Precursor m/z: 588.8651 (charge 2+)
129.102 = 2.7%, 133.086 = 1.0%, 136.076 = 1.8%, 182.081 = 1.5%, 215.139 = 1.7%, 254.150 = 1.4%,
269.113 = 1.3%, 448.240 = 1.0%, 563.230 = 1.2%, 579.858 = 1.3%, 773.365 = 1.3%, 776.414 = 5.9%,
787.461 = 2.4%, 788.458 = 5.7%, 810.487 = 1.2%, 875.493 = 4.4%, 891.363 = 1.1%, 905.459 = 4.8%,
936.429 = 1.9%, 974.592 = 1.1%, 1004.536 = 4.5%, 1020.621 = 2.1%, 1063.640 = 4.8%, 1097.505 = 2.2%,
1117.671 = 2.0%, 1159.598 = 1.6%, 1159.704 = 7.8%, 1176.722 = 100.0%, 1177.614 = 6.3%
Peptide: RPLPVSPARAL [strong]
Mass error: +1.5 ppm
Backbone bonds with an ion: 3 of 10
Protein: Disintegrin and metalloproteinase domain-containing protein 12 (ADAM12, O43184)
Location: 4-14
Taxon: Homo sapiens
Precursor neutral mass: 1175.716 Da
Order not fixed by the main ion series: P2-L3, P4-R9, A10-L11
Peak labels:
  810.487 y8
  1020.621 y10
  974.592 b9
  579.858 parent-H2O(2+)
  1176.722 parent

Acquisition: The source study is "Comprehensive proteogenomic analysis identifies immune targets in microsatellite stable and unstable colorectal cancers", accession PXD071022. Material from Homo sapiens was analysed. The sample: material: primary tumor tissue (colon); clinical group: colorectal adenocarcinoma; extract: HLA class I peptides (W6/32 immunoprecipitation). The samples were not digested with a protease. Tandem mass spectra were obtained on Orbitrap Ascend.